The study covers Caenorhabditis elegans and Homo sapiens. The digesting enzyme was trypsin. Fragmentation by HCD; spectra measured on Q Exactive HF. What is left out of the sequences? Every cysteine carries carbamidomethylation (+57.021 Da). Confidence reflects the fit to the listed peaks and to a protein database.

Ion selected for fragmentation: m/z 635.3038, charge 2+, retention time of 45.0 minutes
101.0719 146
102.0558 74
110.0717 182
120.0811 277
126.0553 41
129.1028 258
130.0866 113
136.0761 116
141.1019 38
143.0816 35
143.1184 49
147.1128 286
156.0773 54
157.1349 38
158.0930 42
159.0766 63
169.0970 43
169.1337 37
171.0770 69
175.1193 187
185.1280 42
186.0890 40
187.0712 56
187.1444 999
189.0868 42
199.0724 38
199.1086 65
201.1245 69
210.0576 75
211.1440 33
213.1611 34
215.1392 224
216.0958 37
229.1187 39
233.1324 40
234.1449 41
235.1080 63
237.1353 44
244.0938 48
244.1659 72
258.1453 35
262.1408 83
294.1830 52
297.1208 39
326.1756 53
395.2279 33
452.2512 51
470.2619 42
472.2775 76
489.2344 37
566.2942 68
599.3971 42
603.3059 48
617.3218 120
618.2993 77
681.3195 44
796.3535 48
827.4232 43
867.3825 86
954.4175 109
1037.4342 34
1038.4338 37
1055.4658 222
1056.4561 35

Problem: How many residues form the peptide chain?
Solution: Residue count: 12.

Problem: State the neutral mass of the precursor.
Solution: With 1.00728 as the proton mass, (m/z − 1.00728) × 2 = 1268.593 Da.

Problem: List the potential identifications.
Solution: TITSADDNGTFK (0.99)

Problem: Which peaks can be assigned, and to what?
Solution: 120.0811 imm. F | 129.1028 y1-H2O | 130.0866 y1-NH3 | 147.1128 y1 | 159.0766 SA internal | 171.0770 TS-H2O internal | 187.0712 AD internal | 187.1444 a2 | 189.0868 TS internal | 215.1392 b2 | 294.1830 y2 | 395.2279 y3 | 452.2512 y4 | 566.2942 y5 | 681.3195 y6 | 796.3535 y7 | 867.3825 y8 | 954.4175 y9 | 1038.4338 y10-NH3 | 1055.4658 y10